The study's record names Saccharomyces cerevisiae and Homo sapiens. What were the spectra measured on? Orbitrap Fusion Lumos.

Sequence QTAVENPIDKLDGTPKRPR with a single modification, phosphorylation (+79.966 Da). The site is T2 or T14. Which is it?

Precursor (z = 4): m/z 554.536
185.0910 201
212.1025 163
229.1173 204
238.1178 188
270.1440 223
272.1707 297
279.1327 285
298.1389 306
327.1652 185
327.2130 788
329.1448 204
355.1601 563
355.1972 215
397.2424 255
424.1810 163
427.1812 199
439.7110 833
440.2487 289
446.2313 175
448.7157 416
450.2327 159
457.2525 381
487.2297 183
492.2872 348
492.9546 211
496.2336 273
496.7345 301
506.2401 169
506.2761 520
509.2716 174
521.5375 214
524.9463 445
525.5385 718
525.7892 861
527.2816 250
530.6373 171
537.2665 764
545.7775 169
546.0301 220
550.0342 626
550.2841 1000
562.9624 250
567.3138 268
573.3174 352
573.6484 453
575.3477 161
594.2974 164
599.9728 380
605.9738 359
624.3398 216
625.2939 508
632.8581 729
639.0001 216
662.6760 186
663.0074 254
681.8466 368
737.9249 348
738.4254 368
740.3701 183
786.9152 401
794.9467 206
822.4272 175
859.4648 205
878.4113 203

A fit to y13+++ at 524.9463, y11++ at 681.8466 and y13++ at 786.9152 is obtained with T14 and not with T2. The modification is on T14: QTAVENPIDKLDGT[Phospho]PKRPR.

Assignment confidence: firm, 99%
Assignments: {"550.2841": "prec-NH3++++", "327.2130": "y5++", "632.8581": "y11-H3PO4++", "550.0342": "prec-H2O++++", "625.2939": "b6-H2O", "524.9463": "y13+++", "786.9152": "y13++", "681.8466": "y11++", "738.4254": "y13-H3PO4++ iso1", "605.9738": "y15+++", "737.9249": "y13-H3PO4++", "272.1707": "y2", "397.2424": "y7-H3PO4++", "663.0074": "y17+++ iso1", "562.9624": "y14+++", "624.3398": "y10++", "639.0001": "y16+++", "794.9467": "y14-H3PO4++", "859.4648": "y15-H3PO4++", "662.6760": "y17+++", "446.2313": "y7++", "212.1025": "b2-H2O", "575.3477": "y10-H3PO4++"}